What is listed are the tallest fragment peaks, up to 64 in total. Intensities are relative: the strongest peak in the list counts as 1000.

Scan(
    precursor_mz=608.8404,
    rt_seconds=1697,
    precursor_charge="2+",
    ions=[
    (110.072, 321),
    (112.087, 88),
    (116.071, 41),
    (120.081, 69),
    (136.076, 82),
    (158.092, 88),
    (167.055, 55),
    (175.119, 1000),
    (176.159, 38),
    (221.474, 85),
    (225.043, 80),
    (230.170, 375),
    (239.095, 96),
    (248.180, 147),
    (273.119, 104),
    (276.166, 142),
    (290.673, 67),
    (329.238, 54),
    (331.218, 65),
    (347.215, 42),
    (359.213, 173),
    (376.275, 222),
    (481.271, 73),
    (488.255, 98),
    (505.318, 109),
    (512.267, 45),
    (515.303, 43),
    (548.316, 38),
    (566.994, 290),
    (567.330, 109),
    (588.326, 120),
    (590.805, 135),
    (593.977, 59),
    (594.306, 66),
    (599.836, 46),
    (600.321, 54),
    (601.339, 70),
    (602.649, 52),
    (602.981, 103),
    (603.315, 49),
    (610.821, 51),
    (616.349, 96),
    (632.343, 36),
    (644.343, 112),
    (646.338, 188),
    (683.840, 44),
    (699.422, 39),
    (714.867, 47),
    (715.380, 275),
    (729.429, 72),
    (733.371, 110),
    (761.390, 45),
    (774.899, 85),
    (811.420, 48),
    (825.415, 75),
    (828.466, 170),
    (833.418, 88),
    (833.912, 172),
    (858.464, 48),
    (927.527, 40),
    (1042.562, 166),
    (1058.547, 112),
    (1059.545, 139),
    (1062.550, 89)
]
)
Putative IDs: {"[TMT6plex]-EELNLVDR": "99%"}
Modifications: a TMT 6/10/11-plex tag on the N-terminus
Chemical formula: C49[13C]4H90N13[15N]O18
Mass error: +0.0 ppm
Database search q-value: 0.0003
Precursor neutral mass: 1215.666 Da
Order not shown by the fragments: none
Peaks accounted for:
y1: 175.119
intact tag: 230.170
b4: 715.380
b1: 359.213
b5: 828.466
b7: 1042.562
y2-17: 273.119
b2: 488.255
y1-17: 158.092
imm. R-17: 112.087
y6: 729.429
b3: 601.339
a1: 331.218
p-17(2+): 600.321
y7: 858.464
p-18(2+): 599.836
b6: 927.527

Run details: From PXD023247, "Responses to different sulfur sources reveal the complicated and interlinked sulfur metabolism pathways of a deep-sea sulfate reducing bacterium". Sample from Oceanidesulfovibrio marinus. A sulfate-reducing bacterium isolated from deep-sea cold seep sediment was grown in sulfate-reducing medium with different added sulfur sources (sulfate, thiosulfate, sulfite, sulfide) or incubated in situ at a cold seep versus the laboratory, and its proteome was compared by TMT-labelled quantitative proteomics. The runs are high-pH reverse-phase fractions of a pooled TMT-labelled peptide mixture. Conditions of this sample: run type: fraction series; strain: CS1; material: cells. Protease for the digest: trypsin. Instrument = Q Exactive Plus; fragmentation = HCD.